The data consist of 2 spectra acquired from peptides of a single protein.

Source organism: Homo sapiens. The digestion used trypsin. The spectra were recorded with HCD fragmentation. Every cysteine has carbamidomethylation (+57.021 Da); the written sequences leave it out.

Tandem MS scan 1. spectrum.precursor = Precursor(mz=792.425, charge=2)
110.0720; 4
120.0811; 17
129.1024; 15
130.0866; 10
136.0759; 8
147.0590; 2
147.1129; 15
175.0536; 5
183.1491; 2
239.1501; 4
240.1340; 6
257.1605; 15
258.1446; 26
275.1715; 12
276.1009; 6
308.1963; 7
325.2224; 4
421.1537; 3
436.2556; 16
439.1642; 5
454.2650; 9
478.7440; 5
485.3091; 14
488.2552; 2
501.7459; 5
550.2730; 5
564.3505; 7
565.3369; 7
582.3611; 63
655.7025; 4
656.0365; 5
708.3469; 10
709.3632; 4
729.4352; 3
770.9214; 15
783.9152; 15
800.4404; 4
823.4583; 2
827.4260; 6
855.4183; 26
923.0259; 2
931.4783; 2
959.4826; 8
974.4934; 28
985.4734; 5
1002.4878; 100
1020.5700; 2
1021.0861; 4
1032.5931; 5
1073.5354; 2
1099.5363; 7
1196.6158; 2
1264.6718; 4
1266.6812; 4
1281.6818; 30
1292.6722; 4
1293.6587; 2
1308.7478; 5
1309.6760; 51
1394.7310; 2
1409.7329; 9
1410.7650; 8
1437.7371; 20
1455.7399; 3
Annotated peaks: 147.1129 (y1); 275.1715 (y2); 485.3091 (y4); 582.3611 (y5); 729.4352 (y6); 1032.5931 (y8); 1308.7478 (y10); 175.0536 (b1); 276.1009 (b2); 439.1642 (b3); 708.3469 (b5); 855.4183 (b6); 1002.4878 (b7); 501.7459 (b7²⁺); 1099.5363 (b8); 550.2730 (b8²⁺); 1309.6760 (b10); 1437.7371 (b11); 129.1024 (y1-H2O); 130.0866 (y1-NH3); 257.1605 (y2-H2O); 258.1446 (y2-NH3); 565.3369 (y5-NH3); 421.1537 (b3-H2O); 147.0590 (a1); 827.4260 (a6); 974.4934 (a7); 1281.6818 (a10); 1409.7329 (a11); 783.9152 (p-NH3²⁺); 308.1963 (internal PPL); 436.2556 (internal PPLQ); 120.0811 (imm(F)); 136.0759 (imm(Y))
Assignment: [Carbamyl]-MTYLRFFPPLQK
Probability correct: 99%

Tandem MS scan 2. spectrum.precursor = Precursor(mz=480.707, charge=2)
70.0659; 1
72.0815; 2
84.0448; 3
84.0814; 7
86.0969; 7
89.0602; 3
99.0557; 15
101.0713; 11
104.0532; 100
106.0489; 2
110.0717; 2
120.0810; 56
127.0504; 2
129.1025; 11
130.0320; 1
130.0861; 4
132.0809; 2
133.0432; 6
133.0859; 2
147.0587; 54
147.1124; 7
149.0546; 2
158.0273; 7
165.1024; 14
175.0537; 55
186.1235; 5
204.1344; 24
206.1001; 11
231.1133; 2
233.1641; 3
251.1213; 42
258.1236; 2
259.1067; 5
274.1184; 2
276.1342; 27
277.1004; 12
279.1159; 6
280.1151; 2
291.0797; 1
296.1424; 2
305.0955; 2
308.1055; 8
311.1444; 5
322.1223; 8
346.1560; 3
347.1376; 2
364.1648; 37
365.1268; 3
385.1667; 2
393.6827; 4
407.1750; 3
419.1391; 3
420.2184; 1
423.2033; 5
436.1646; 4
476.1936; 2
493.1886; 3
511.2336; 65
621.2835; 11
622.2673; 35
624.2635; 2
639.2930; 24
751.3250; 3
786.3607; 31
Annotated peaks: 147.1124 (y1); 204.1344 (y2); 364.1648 (y3); 511.2336 (y4); 639.2930 (y5); 786.3607 (y6); 393.6827 (y6²⁺); 175.0537 (b1); 322.1223 (b2); 129.1025 (y1-H2O); 130.0861 (y1-NH3); 186.1235 (y2-H2O); 346.1560 (y3-H2O); 347.1376 (y3-NH3); 622.2673 (y5-NH3); 385.1667 (y6-NH3²⁺); 147.0587 (a1); 276.1342 (internal FQ); 308.1055 (internal FC); 365.1268 (internal FCG); 423.2033 (internal FQF); 436.1646 (internal QFC); 493.1886 (internal QFCG); 84.0448 (imm(Q-NH3)); 84.0814 (imm(K-NH3)); 101.0713 (imm(Q)); 104.0532 (imm(M)); 120.0810 (imm(F)); 133.0432 (imm(C(cam)))
Assignment: [Carbamyl]-MFQFCGK
Probability correct: 99%

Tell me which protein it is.
Zinc finger MYM-type protein 4 (ZMYM4, Q5VZL5).